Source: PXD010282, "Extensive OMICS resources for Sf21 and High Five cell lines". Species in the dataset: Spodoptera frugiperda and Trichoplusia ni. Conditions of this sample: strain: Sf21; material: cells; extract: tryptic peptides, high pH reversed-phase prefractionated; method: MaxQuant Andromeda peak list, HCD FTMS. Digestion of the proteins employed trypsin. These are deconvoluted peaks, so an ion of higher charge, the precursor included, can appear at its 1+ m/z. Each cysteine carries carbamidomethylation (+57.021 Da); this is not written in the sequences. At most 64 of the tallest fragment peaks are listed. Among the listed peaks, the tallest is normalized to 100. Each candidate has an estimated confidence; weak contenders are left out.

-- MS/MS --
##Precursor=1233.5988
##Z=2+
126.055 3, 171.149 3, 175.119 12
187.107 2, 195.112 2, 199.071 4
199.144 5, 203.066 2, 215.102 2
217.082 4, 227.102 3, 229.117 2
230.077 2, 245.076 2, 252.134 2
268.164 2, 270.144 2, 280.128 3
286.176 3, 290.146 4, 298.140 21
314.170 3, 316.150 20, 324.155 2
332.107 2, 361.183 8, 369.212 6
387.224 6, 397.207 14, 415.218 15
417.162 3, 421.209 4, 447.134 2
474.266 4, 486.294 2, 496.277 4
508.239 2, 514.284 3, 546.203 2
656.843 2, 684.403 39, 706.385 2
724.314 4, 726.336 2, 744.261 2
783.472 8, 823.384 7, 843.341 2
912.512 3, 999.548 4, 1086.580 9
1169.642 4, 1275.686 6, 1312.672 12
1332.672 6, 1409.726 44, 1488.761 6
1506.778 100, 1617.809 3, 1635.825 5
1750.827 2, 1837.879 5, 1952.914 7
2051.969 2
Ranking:
  ESVVVDSDEPPPESSEVPLLADR	99%
Modified residues: none
Formula: C105H168N26O42
Precursor mass error: +0.9 ppm
Share of listed intensity explained: 88%
Cleavages seen: 18 of 22
Residues whose order the peaks leave open: E1-S2, S7-D8, P12-E13, P18-L19
Fragment assignments: int(VV-CO) 171.149, y1 175.119, int(SV) 187.107, int(PP) 195.112, b2-H2O 199.071, int(VV) 199.144, int(DS) 203.066, int(VD) 215.102, b2 217.082, int(EP) 227.102, int(EV) 229.117, int(DE) 245.076, int(SVV-H2O) 268.164, int(SVV) 286.176, y2 290.146, b3-H2O 298.140, int(VVD) 314.170, b3 316.150, int(EPP) 324.155, int(SDE) 332.107, y3 361.183, a4 387.224, b4-H2O 397.207, b4 415.218, int(VDSD) 417.162, int(EPPP) 421.209, int(DSDE) 447.134, y4 474.266, a5 486.294, b5-H2O 496.277, int(PPPES) 508.239, b5 514.284, y12++ 656.843, y6 684.403, y7 783.472, y8 912.512, y9 999.548, y10 1086.580, y12 1312.672, y13 1409.726, y14-H2O 1488.761, y14 1506.778, y15-H2O 1617.809, y15 1635.825, y17 1837.879, y18 1952.914, y19 2051.969